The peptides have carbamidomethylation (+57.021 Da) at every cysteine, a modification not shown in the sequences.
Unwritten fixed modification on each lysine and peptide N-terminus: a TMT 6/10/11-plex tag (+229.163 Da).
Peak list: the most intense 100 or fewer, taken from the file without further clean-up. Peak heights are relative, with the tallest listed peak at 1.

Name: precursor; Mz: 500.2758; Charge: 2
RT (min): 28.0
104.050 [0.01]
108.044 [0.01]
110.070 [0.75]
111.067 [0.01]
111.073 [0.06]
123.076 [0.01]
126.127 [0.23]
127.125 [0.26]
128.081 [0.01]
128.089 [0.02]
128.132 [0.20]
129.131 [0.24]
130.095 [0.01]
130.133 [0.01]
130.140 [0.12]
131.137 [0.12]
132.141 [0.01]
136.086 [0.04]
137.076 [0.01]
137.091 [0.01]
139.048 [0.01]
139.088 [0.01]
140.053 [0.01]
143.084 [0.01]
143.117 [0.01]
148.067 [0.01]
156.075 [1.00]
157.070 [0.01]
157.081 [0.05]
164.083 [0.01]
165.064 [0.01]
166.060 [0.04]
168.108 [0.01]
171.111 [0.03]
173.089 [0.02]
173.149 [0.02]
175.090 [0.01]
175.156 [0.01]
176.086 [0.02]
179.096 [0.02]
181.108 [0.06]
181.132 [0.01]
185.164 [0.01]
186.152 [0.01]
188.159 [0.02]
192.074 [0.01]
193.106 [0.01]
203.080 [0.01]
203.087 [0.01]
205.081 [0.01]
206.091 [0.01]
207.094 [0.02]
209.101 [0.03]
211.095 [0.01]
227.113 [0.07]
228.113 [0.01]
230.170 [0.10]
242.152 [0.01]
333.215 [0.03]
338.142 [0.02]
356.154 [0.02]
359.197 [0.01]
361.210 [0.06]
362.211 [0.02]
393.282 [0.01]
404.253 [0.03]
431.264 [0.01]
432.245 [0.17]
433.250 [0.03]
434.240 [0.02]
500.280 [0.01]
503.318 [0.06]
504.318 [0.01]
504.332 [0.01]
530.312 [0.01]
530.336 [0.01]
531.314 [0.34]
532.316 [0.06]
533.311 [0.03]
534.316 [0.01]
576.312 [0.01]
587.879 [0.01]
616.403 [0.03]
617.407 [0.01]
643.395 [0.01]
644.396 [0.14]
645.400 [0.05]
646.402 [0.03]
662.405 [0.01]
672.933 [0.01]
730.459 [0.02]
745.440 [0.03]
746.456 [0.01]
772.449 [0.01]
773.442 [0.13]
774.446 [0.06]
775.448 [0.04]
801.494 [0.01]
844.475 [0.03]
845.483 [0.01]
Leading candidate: MAVIEAH [confident, 99%]
Modified residues: only the fixed ones
Formula: C41[13C]4H75N10[15N]O12S
Share of listed intensity explained: 86%
Bond coverage: 6 of 6
Observed mass: 998.537 Da
Cleavage: one end was not made by the enzyme
Assignments: M immonium at 104.050; H immonium at 110.070; H immonium iso1 at 111.073; reporter at 126.127; reporter at 127.125; reporter at 128.132; reporter at 129.131; reporter at 130.133; reporter at 130.140; reporter at 131.137; reporter iso1 at 132.141; int AV-CO at 143.117; y1 at 156.075; y1 iso1 at 157.081; int AV at 171.111; y2-H2O at 209.101; y2 at 227.113; tag ion at 230.170; a1 at 333.215; y3-H2O at 338.142; y3 at 356.154; b1 at 361.210; b1 iso1 at 362.211; a2 at 404.253; b2 at 432.245; b2 iso1 at 433.250; a3 at 503.318; a3 iso1 at 504.318; b3 at 531.314; b3 iso1 at 532.316; a4 at 616.403; a4 iso1 at 617.407; b4 at 644.396; b4 iso1 at 645.400; b4 iso2 at 646.402; a5 at 745.440; b5 at 773.442; b5 iso1 at 774.446; b5 iso2 at 775.448; b6 at 844.475; b6 iso1 at 845.483

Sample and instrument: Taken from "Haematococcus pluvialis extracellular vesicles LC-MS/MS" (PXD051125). Conditions of this sample: organism: Haematococcus pluvialis; material: extracellular vesicles from culture medium; treatment: high light (350 µmol/m2/s) and sodium acetate (45 mM) stress; extract: exosome protein extraction kit, tryptic peptides; method: TMT labelling, HPLC fractionation, LC-MS/MS. The digesting enzyme was trypsin.